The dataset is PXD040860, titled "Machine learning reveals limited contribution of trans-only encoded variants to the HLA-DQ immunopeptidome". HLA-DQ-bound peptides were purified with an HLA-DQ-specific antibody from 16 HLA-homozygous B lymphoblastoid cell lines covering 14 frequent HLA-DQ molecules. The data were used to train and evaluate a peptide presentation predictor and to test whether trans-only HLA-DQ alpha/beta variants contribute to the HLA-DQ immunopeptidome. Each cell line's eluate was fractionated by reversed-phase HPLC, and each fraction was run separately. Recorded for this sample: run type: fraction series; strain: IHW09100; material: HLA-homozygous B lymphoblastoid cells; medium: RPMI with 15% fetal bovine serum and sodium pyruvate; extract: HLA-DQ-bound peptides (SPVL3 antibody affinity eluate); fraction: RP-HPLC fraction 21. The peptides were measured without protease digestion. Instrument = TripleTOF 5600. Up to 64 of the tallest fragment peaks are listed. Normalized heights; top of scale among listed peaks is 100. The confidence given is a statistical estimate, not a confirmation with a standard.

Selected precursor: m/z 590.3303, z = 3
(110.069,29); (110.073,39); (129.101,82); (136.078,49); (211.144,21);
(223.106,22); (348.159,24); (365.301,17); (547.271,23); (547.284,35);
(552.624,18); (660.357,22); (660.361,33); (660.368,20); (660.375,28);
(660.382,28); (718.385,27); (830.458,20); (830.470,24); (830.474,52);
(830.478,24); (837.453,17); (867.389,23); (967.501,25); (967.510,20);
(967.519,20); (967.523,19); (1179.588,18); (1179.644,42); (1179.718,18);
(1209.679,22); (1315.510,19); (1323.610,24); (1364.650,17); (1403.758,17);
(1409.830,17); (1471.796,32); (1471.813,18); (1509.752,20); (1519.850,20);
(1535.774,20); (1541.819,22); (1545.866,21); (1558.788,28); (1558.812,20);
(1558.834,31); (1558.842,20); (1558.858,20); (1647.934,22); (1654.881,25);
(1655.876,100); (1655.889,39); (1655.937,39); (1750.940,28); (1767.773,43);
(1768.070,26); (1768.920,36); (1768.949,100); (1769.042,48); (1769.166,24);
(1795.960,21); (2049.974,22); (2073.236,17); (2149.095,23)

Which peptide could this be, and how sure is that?
IPSYVKNHGILSGRDL
Est. probability: 0.99

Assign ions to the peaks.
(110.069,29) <unassigned>; (110.073,39) <imm(H)>; (129.101,82) <unassigned>; (136.078,49) <imm(Y)>; (211.144,21) <b2>;
(223.106,22) <unassigned>; (348.159,24) <PSY internal>; (365.301,17) <unassigned>; (547.271,23) <unassigned>; (547.284,35) <y5>;
(552.624,18) <unassigned>; (660.357,22) <unassigned>; (660.361,33) <unassigned>; (660.368,20) <y6>; (660.375,28) <unassigned>;
(660.382,28) <unassigned>; (718.385,27) <unassigned>; (830.458,20) <unassigned>; (830.470,24) <unassigned>; (830.474,52) <y8>;
(830.478,24) <unassigned>; (837.453,17) <unassigned>; (867.389,23) <unassigned>; (967.501,25) <unassigned>; (967.510,20) <unassigned>;
(967.519,20) <unassigned>; (967.523,19) <unassigned>; (1179.588,18) <unassigned>; (1179.644,42) <unassigned>; (1179.718,18) <unassigned>;
(1209.679,22) <y11>; (1315.510,19) <unassigned>; (1323.610,24) <unassigned>; (1364.650,17) <unassigned>; (1403.758,17) <unassigned>;
(1409.830,17) <unassigned>; (1471.796,32) <y13>; (1471.813,18) <unassigned>; (1509.752,20) <unassigned>; (1519.850,20) <unassigned>;
(1535.774,20) <unassigned>; (1541.819,22) <y14-NH3>; (1545.866,21) <unassigned>; (1558.788,28) <unassigned>; (1558.812,20) <unassigned>;
(1558.834,31) <y14>; (1558.842,20) <unassigned>; (1558.858,20) <unassigned>; (1647.934,22) <unassigned>; (1654.881,25) <unassigned>;
(1655.876,100) <unassigned>; (1655.889,39) <y15>; (1655.937,39) <unassigned>; (1750.940,28) <unassigned>; (1767.773,43) <unassigned>;
(1768.070,26) <unassigned>; (1768.920,36) <unassigned>; (1768.949,100) <precursor>; (1769.042,48) <unassigned>; (1769.166,24) <unassigned>;
(1795.960,21) <unassigned>; (2049.974,22) <unassigned>; (2073.236,17) <unassigned>; (2149.095,23) <unassigned>